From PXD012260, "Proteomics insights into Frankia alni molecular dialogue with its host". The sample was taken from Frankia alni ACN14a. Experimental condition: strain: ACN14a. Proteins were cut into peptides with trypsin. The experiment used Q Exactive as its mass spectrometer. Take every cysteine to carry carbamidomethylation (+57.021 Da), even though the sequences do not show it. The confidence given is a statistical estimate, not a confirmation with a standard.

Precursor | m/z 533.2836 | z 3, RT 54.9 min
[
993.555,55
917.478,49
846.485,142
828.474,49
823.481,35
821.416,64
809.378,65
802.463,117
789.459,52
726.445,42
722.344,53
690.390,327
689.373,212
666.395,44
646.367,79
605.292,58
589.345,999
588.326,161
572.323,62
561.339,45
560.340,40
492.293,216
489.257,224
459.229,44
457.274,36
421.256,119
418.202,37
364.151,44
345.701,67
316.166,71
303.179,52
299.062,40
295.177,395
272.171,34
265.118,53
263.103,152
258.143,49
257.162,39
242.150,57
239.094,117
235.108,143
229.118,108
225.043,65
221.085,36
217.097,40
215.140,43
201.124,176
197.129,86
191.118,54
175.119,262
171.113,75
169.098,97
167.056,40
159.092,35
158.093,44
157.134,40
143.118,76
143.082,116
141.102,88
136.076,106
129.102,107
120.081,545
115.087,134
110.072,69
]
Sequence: AAVEYAFGVTPAFVR
Posterior probability: 99%
Chemical formula: C76H112N18O20; Theoretical neutral mass: 1596.8300 Da; Explained intensity: 67%; Bonds covered: 10 of 14; From protein: Cytosolic nonspecific dipeptidase (Glutamate carboxypeptidase-like protein 1) (FRAAL3240, Q0RKS1); Organism: Frankia alni; Measured neutral mass: 1596.829 Da; Order not shown by the fragments: E4-A6, F13-V14
Interpreted peaks:
[
993.555,55 = y9
917.478,49 = n/a
846.485,142 = y8
828.474,49 = y8-H2O
823.481,35 = n/a
821.416,64 = n/a
809.378,65 = b8
802.463,117 = n/a
789.459,52 = y7
726.445,42 = n/a
722.344,53 = n/a
690.390,327 = y6
689.373,212 = n/a
666.395,44 = n/a
646.367,79 = n/a
605.292,58 = b6
589.345,999 = y5
588.326,161 = n/a
572.323,62 = y5-NH3
561.339,45 = n/a
560.340,40 = n/a
492.293,216 = y4
489.257,224 = n/a
459.229,44 = n/a
457.274,36 = n/a
421.256,119 = y3
418.202,37 = n/a
364.151,44 = EYA internal
345.701,67 = y6++
316.166,71 = PAF internal
303.179,52 = n/a
299.062,40 = n/a
295.177,395 = y5++
272.171,34 = n/a
265.118,53 = n/a
263.103,152 = n/a
258.143,49 = GVT internal
257.162,39 = y2-NH3
242.150,57 = b3
239.094,117 = n/a
235.108,143 = YA internal
229.118,108 = VE internal
225.043,65 = n/a
221.085,36 = n/a
217.097,40 = n/a
215.140,43 = n/a
201.124,176 = VT internal
197.129,86 = n/a
191.118,54 = n/a
175.119,262 = y1
171.113,75 = AV internal
169.098,97 = PA internal
167.056,40 = n/a
159.092,35 = n/a
158.093,44 = y1-NH3
157.134,40 = n/a
143.118,76 = AV-CO internal
143.082,116 = b2
141.102,88 = PA-CO internal
136.076,106 = imm Y
129.102,107 = n/a
120.081,545 = imm F
115.087,134 = a2
110.072,69 = n/a
]
Further peaks fit a co-eluting peptide: FDLTVWAGR (2+, m/z 532.78): 263.103 b2, 303.179 y3, 489.257 y4, 588.326 y5, 689.373 y6, 802.463 y7, 917.478 y8